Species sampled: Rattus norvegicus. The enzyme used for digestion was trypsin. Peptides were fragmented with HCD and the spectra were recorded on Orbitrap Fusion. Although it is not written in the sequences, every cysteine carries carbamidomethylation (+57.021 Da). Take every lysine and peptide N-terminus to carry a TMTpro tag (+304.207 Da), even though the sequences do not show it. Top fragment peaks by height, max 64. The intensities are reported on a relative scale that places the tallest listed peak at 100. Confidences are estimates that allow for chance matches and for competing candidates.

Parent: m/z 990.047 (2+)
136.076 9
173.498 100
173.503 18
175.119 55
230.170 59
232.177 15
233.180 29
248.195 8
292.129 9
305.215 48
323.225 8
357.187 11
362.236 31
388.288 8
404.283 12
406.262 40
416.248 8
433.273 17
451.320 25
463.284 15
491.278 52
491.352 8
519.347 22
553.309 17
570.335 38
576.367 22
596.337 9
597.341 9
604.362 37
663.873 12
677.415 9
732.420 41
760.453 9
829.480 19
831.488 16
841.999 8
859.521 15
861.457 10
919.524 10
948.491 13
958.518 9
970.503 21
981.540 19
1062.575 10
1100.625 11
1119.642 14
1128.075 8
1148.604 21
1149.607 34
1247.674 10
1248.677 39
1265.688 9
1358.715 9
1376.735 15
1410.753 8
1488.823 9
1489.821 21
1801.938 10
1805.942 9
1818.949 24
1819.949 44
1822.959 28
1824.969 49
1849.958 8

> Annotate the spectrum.
y1 +R (175.119) | y5 (570.335) | y7 +YQ (861.457) | y8 +S (948.491) | y10 +SL (1148.604) | y11 +V (1247.674) | y13 +LQ (1488.823) | b1 +G (362.236) | b2 +E (491.278) | b3 +L (604.362) | b4 +Q (732.420) | b5 +V (831.488) | y3-NH3 (357.187) | y5-NH3 (553.309) | y12-NH3 (1358.715) | b8-H2O (1100.625) | a2 (463.284) | a3 (576.367) | parent-NH3++ (981.540) | Y immonium (136.076) | whole tag (305.215)

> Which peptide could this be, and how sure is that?
GELQVSLSYQPVAQR 0.99

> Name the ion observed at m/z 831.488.
m/z 831.488 is b5: the first 5 residues (GELQV), charge 1+.

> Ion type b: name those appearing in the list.
b1, b2, b3, b4 and b5.

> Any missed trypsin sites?
None.